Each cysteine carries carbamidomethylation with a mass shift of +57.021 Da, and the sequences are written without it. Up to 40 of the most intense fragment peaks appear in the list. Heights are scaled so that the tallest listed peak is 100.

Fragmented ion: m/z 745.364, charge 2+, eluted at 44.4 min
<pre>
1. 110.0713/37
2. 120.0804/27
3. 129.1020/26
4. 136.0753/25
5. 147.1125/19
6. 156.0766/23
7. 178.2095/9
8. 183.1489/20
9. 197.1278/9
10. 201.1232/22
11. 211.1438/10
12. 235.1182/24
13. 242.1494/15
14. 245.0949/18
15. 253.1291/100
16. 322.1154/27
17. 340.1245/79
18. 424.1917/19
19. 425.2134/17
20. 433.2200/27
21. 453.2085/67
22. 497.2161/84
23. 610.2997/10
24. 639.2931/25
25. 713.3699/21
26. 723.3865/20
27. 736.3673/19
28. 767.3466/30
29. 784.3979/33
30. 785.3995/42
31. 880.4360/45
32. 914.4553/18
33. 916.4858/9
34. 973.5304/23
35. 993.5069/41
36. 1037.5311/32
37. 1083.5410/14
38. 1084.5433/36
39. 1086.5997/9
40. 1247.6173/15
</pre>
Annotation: y1 +H (156.08), y2 +P (253.13), y4 +PM(ox) (497.22), y5 +L (610.30), y6 +L (723.39), y8 +WQ (1037.53), b3 +DSH (340.12), b4 +L (453.21), b5 +W (639.29), b6 +Q (767.35), b7 +L (880.44), b8 +L (993.51), y2-H2O (235.12), y4-CH4SO (433.22), y8-CH4SO (973.53), y9-CH4SO (1086.60), b3-H2O (322.12), a4 (425.21), p-CH4SO++ (713.37), p-H2O++ (736.37), internal-LP-CO (183.15), internal-LP (211.14), internal-QL (242.15), internal-PM(ox) (245.09), imm H (110.07)
Possible sequences:
  DSHLWQLLPM(ox)PH | near certain
Modified residues: oxidation on M10
Share of listed intensity explained: 72%
Bond coverage: 8 of 11
Observed mass: 1488.713 Da
Termini: one end was not made by the enzyme

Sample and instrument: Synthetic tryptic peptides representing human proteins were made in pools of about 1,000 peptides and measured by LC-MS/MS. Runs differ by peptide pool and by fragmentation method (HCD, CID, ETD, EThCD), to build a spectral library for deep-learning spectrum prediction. Sample conditions: run type: standard; material: synthetic tryptic peptide pool. Acquired on Orbitrap Fusion ETD with HCD. Material: synthetic peptides.